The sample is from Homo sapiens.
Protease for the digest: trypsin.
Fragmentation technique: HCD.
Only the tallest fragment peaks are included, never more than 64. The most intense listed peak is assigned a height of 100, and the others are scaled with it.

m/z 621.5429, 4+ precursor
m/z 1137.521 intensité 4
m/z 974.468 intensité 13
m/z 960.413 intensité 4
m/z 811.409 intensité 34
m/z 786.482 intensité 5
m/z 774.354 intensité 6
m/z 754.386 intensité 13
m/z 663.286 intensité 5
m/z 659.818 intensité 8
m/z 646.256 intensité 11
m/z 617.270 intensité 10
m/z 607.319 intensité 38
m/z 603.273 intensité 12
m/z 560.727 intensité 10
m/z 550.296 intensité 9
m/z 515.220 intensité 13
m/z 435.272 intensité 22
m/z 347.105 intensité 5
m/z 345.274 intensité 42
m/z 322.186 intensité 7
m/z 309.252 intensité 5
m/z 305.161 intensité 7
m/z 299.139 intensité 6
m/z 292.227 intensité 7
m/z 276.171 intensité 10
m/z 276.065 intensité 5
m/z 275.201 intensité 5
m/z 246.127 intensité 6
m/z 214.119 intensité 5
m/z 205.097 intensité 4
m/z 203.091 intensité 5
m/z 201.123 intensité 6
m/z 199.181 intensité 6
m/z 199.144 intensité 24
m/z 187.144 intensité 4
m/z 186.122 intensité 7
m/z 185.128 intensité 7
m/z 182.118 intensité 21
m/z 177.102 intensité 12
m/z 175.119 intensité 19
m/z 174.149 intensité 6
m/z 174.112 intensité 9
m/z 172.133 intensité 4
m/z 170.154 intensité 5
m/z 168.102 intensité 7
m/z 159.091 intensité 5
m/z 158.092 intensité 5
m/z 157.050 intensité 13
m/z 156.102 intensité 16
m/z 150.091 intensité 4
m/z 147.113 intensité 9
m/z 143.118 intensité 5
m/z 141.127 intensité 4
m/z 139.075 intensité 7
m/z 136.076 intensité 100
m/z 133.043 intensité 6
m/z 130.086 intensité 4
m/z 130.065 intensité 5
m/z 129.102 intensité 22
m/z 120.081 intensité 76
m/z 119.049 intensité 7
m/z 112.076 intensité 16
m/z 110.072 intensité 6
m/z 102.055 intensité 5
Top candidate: AGRDDMKADC[Carbamidomethyl]ILYYGFGDIFR (prob. 99%)
Mods: carbamidomethylation on C10; Theoretical neutral mass: 2482.1410 Da; Share of listed intensity explained: 54%; Organism: Homo sapiens; Measured neutral mass: 2482.142 Da; Order not shown by the fragments: A1-D5, A8-D9
Ions assigned:
mz,ion
120.081,imm F
133.043,imm C(cam)
136.076,imm Y
158.092,y1-17
175.119,y1
177.102,int GF-28
205.097,int GF
276.065,int DC[Carbamidomethyl]
305.161,y2-17
322.186,y2
435.272,y3
515.220,b5
550.296,y4
560.727,b10^2
607.319,y5
617.270,b11^2
646.256,b6
754.386,y6
774.354,b7
811.409,y7
960.413,b9
974.468,y8
1137.521,y9